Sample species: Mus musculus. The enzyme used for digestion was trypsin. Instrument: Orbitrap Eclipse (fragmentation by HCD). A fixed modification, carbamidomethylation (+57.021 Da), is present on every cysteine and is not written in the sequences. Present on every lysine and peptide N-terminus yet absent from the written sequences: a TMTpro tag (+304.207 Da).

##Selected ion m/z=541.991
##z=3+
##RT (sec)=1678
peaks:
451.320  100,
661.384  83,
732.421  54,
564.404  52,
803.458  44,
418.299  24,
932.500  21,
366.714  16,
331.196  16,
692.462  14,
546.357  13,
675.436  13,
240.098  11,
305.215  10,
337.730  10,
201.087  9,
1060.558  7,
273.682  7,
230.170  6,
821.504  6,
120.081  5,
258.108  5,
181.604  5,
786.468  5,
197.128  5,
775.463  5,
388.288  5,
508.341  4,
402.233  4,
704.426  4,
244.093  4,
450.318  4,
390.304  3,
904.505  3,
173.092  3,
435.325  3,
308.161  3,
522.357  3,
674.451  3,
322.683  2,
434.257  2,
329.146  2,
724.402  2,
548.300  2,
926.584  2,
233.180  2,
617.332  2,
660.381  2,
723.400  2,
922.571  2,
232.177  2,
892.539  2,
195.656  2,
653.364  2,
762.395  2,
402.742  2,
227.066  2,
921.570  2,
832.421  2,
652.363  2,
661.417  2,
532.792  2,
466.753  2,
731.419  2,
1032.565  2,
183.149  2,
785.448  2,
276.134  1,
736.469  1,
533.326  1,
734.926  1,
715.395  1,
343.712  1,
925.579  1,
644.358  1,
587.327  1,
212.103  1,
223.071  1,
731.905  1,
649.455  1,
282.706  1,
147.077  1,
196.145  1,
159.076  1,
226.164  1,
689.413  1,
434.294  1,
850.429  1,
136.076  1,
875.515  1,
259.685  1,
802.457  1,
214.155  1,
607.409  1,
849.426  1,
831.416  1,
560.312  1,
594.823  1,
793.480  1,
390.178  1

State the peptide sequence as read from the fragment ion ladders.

Charge 3+ and m/z 541.991 put the neutral mass of the precursor at 1622.951 Da.

y series from the C-terminal end, starting value H2O + H+ (19.018):
y1 451.320: +432.302 = K(+304.21)
y2 564.404: +113.084 = L/I
y3 692.462: +128.058 = Q
y4 821.504: +129.042 = E
y5 892.539: +71.035 = A
Gap between the last y ion and the whole peptide (MH+): 731.42 = unidentified residues

b ions, from the N-terminus, starting at a proton (1.007):
b1 418.299: +417.292 = L/I with the terminal +304.21
b2 546.357: +128.058 = Q
b3 661.384: +115.027 = D
b4 732.421: +71.037 = A
b5 803.458: +71.037 = A
b6 932.500: +129.042 = E
b7 1060.558: +128.058 = Q
How far from the last b ion to MH+ minus water? 545.39 = maybe K(+304.21) + L/I; order not shown

The peptide comes out as LQDAAEQLK, calculated mass 1622.949 Da. These steps cannot tell L from I.

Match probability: 0.99
Annotation: y1 = 451.320 | y1(2+) = 226.164 | y2 = 564.404 | y2(2+) = 282.706 | y3 = 692.462 | y4 = 821.504 | y5 = 892.539 | b1 = 418.299 | b2 = 546.357 | b3 = 661.384 | b4 = 732.421 | b5 = 803.458 | b6 = 932.500 | b7 = 1060.558 | y1-NH3 = 434.294 | y3-H2O = 674.451 | y3-NH3 = 675.436 | y4-NH3(2+) = 402.742 | y5-NH3 = 875.515 | b3-NH3 = 644.358 | b4-NH3 = 715.395 | b5-H2O = 785.448 | a1 = 390.304 | a4 = 704.426 | a5 = 775.463 | a6 = 904.505 | a7 = 1032.565 | internal AE-CO = 173.092 | internal AE = 201.087 | internal EQ-H2O = 240.098 | internal QD = 244.093 | internal EQ = 258.108 | internal AEQ = 329.146 | intact tag = 305.215